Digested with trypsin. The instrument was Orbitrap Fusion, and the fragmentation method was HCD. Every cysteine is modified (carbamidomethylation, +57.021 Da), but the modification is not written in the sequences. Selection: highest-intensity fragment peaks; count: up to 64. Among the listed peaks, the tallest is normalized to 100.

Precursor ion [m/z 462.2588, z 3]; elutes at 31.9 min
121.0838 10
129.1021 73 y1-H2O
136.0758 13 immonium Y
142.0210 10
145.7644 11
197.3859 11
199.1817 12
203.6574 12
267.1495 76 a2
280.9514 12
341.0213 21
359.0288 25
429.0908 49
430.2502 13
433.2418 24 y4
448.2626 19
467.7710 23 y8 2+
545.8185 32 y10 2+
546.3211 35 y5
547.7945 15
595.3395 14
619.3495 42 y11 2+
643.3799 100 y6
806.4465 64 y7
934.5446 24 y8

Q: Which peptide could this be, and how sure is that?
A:
1) FFGVKYPINTAK: 99%

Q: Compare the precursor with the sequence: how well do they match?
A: The m/z calculates to 462.2590, so the error is -0.4 ppm.

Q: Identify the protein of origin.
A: Uncharacterized protein (FEAC_02000, A0A0D8FZ10), residues 106 to 117.

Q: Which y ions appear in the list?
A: y4, y5, y6, y7, y8, y10 and y11.